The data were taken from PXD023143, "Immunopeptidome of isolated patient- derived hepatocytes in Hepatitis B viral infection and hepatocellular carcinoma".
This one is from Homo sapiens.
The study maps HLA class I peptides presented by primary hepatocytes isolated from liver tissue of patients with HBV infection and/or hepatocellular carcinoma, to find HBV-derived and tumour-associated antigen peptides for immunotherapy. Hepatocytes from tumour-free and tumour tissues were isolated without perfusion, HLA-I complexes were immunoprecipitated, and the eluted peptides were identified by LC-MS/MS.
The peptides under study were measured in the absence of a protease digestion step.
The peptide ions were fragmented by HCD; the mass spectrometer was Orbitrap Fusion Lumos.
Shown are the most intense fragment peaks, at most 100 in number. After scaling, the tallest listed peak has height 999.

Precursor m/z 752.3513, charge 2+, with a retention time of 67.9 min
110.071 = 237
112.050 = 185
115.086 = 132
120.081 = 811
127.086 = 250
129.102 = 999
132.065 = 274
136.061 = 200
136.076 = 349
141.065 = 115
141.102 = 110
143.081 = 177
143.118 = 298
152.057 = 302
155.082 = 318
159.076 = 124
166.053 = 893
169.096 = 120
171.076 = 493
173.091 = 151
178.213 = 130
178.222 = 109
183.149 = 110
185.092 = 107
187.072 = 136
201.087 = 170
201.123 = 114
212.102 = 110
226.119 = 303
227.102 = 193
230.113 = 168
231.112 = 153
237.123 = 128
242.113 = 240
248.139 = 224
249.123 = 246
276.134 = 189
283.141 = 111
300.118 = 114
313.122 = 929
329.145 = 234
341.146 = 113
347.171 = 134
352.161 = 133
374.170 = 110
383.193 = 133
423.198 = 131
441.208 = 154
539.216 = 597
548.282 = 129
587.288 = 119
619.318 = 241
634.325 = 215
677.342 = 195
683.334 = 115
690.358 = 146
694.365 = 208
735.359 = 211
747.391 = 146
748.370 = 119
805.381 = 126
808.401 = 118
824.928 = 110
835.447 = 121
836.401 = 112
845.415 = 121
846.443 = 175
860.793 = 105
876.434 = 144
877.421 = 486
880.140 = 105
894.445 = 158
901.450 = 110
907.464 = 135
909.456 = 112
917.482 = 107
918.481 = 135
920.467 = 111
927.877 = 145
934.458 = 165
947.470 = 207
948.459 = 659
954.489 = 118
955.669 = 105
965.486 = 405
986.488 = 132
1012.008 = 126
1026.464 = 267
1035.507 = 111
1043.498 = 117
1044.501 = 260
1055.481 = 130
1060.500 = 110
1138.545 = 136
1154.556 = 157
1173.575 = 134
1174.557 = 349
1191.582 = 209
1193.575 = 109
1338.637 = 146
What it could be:
- QFAPIHAEAPEFM(ox) 99%
Formula: C69H98N16O20S | Mass error: +1.1 ppm | Matched intensity: 40% | Protein match: ATP synthase F(1) complex subunit beta, mitochondrial (ATP5F1B, P06576) | Organism: Homo sapiens | Neutral mass: 1502.688 Da | Residues the ladder does not order: Q1-F2, P4-H6, A7-E8, P10-E11
Ion assignments: 313.122 = y(2), 166.053 = y(1), 120.081 = imm. F, 948.459 = b(9)-NH3, 539.216 = y(4), 877.421 = b(8)-NH3, 965.486 = b(9), 1174.557 = b(11)-NH3, 249.123 = y(2)-CH4SO, 619.318 = int. PIHAEA, 110.071 = imm. H, 248.139 = a(2), 1191.582 = b(11), 694.365 = b(6), 947.470 = b(9)-H2O, 677.342 = b(6)-NH3, 276.134 = b(2), 894.445 = b(8), 747.391 = b(7)-H2O, 1338.637 = b(12), 876.434 = b(8)-H2O, 347.171 = b(3), 1173.575 = b(11)-H2O, 548.282 = int. PIHAE, 748.370 = b(7)-NH3, 587.288 = b(11)-H2O++, 374.170 = int. PEF